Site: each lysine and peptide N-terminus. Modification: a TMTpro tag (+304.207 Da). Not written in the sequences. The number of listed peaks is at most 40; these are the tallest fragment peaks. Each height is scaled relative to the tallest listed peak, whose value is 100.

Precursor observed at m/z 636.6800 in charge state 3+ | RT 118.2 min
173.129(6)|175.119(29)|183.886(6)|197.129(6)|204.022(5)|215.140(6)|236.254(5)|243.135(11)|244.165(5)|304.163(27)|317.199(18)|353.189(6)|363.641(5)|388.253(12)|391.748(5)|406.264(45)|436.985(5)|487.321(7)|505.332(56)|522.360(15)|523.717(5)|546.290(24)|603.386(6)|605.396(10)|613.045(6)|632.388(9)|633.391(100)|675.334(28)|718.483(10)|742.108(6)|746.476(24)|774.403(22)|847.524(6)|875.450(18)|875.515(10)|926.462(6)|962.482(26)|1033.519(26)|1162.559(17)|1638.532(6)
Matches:
  TVQIEASTVEIEER: high, 99%
Modifications: only the fixed ones
Chemical formula: C75[13C]7H139N19[15N]2O30
Calculated mass: 1907.0172 Da
Matched intensity: 78%
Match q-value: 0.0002
Protein: Septin-2 (Septin2, P42208)
Position in protein: 78-91
Taxon: Mus musculus
Explained peaks: 175.119 y1 | 215.140 IE-CO internal | 243.135 IE internal | 304.163 y2 | 406.264 b1 | 487.321 b2-H2O | 505.332 b2 | 546.290 y4 | 605.396 a3 | 633.391 b3 | 675.334 y5 | 718.483 a4 | 746.476 b4 | 774.403 y6 | 847.524 a5 | 875.450 y7 | 875.515 b5 | 962.482 y8 | 1033.519 y9 | 1162.559 y10

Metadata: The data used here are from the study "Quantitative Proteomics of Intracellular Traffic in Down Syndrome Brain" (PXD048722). Source species: Mus musculus. Conditions of this sample: strain: Ts65Dn x B6C3F1 offspring; material: cerebral cortex synaptic fraction; extract: Triton-insoluble synaptic fraction. The enzyme used for digestion was trypsin. Instrument = Orbitrap Fusion.